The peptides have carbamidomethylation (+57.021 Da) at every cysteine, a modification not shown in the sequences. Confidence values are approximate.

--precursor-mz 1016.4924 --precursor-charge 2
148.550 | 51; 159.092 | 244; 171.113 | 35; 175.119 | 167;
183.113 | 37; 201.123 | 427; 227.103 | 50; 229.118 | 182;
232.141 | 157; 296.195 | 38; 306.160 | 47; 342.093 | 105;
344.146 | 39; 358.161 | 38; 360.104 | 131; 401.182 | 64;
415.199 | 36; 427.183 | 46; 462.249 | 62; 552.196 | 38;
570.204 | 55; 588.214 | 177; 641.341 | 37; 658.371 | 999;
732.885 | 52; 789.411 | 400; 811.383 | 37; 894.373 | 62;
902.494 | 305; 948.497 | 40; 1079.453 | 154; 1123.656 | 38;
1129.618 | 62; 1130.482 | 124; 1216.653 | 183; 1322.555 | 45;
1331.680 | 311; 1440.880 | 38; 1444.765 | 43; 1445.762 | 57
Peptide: DIEDDIDSNLLMPVGVMR
Reliability: 99%
Runners-up: none
Mods: none; Theoretical neutral mass: 2030.9653 Da; Intensity explained: 76%; Bond coverage: 12 of 17; Order not shown by the fragments: D1-I2, N9-L10, P13-V14, G15-V16
Peak labels:
148.550 | 51 unassigned; 159.092 | 244 unassigned; 171.113 | 35 unassigned; 175.119 | 167 y1;
183.113 | 37 unassigned; 201.123 | 427 a2; 227.103 | 50 unassigned; 229.118 | 182 b2;
232.141 | 157 unassigned; 296.195 | 38 unassigned; 306.160 | 47 y2; 342.093 | 105 internal EDD-H2O;
344.146 | 39 internal DDI; 358.161 | 38 b3; 360.104 | 131 internal EDD; 401.182 | 64 unassigned;
415.199 | 36 unassigned; 427.183 | 46 unassigned; 462.249 | 62 y4; 552.196 | 38 unassigned;
570.204 | 55 b5-H2O; 588.214 | 177 b5; 641.341 | 37 y6-NH3; 658.371 | 999 y6;
732.885 | 52 unassigned; 789.411 | 400 y7; 811.383 | 37 unassigned; 894.373 | 62 unassigned;
902.494 | 305 y8; 948.497 | 40 unassigned; 1079.453 | 154 unassigned; 1123.656 | 38 unassigned;
1129.618 | 62 y10; 1130.482 | 124 b10; 1216.653 | 183 y11; 1322.555 | 45 unassigned;
1331.680 | 311 y12; 1440.880 | 38 unassigned; 1444.765 | 43 y13; 1445.762 | 57 y13 13C

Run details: Digestion protease: trypsin. Instrument | Q Exactive.